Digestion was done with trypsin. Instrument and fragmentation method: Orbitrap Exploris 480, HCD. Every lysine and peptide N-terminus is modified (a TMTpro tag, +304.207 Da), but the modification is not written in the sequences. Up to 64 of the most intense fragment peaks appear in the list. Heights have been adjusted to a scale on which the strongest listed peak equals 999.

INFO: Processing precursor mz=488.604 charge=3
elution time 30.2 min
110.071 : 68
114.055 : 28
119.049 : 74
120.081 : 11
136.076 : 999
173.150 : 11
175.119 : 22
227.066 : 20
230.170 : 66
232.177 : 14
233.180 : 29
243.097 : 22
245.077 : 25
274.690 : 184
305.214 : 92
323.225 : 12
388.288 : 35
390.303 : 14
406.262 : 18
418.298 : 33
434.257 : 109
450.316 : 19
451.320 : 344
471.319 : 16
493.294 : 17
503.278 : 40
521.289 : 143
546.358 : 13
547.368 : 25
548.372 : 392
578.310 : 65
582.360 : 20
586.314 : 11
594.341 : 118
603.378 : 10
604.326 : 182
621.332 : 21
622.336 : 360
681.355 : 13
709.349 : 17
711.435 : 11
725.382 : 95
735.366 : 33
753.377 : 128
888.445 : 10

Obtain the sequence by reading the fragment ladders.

The precursor m/z of 488.604 at charge 3+ translates to a neutral mass of 1462.790 Da.

y series read C-terminus first; origin at water plus a proton (19.018):
y1 451.320: +432.302 = K(+304.21)
y2 548.372: +97.052 = P
y3 711.435: +163.063 = Y
Difference between MH+ and the last y ion: 752.36 = residues not identified by this step

The b series goes from the N-terminus, and its starting value is a proton (1.007):
b1 434.257: +433.250 = E with the terminal +304.21
b2 521.289: +87.032 = S
b3 622.336: +101.047 = T
b4 753.377: +131.041 = M
The last b ion falls 692.41 short of MH+ minus water, which corresponds to residues not identified by this step

ESTMYPK matches; calculated mass 1462.799 Da.

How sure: confident, 99%
Assignments: {"imm(Y)": 136.076, "y2^2": 274.690, "whole tag": 305.214, "a1": 406.262, "b1": 434.257, "y1": 451.320, "a2": 493.294, "b2-H2O": 503.278, "b2": 521.289, "y2": 548.372, "a3": 594.341, "b3-H2O": 604.326, "b3": 622.336, "y3": 711.435, "a4": 725.382, "b4-H2O": 735.366, "b4": 753.377}